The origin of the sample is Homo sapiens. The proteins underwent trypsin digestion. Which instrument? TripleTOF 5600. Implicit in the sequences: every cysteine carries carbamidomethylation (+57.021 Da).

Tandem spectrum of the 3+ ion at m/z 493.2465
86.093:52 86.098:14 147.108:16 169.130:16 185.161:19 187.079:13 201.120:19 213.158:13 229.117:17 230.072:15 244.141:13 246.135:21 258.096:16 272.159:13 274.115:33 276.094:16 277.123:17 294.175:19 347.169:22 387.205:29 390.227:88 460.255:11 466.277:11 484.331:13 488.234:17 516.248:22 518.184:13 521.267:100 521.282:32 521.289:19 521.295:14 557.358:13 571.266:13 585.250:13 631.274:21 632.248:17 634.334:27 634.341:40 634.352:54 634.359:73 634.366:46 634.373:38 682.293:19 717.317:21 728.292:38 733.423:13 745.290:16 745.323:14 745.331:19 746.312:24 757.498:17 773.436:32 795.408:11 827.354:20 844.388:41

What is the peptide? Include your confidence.
ICLEDNVLMSGVK
Reliability: very strong

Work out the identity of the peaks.
86.10 = L/I immonium | 387.21 = b3 | 390.23 = y4 | 516.25 = b4 | 521.28 = y5 | 631.27 = b5 | 634.36 = y6 | 717.32 = a6 | 728.29 = b6-NH3 | 733.42 = y7 | 745.32 = b6 | 827.35 = b7-NH3 | 844.39 = b7

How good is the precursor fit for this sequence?
The m/z should be 493.2512 in theory, so the error is -9.4 ppm.

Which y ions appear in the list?
y4, y5, y6 and y7.

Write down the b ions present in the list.
b3, b4, b5, b6 and b7.